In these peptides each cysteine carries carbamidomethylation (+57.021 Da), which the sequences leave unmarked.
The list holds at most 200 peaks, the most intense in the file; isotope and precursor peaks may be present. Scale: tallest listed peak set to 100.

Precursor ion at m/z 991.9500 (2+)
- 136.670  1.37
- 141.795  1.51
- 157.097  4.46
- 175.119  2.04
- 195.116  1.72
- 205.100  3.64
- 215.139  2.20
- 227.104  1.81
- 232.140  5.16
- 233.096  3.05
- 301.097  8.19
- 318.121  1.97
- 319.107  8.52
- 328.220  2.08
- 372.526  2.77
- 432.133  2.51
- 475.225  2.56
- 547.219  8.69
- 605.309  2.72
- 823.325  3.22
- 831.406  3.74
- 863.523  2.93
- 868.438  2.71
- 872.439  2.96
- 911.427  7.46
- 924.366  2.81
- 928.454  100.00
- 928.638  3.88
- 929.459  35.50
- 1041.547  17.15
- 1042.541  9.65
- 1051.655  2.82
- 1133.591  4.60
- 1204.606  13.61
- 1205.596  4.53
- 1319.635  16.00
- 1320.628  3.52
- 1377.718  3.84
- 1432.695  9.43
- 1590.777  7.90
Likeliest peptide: TMCGTLDYLPPEMIEGR
Probability correct: 0.90
Mods: only the fixed ones; Monoisotopic mass: 1981.8948 Da; Precursor error: -4.7 ppm; Bonds covered: 10 of 16; Neutral mass: 1981.885 Da; Order taken from the database: T1-M2, G4-L6, P11-E12, M13-E15
Fragment ions:
mz,ion
175.119,y1+
205.100,a2+
215.139,int(TL)
227.104,int(PE)
232.140,y2+
233.096,b2+
301.097,int(CGT-H2O)
319.107,int(CGT)
432.133,b4-H2O+
605.309,y5+
831.406,y7+
911.427,y8-NH3+
924.366,b8-H2O+
928.454,y8+
929.459,y8+ M+1
1041.547,y9+
1042.541,y9+ M+1
1204.606,y10+
1319.635,y11+
1320.628,y11+ M+1
1590.777,y14+

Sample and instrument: The sample originates from Homo sapiens. Sample conditions: material: cultured cells; fraction: HILIC fraction 12. Cleavage enzyme: trypsin. Spectra were acquired by HCD fragmentation.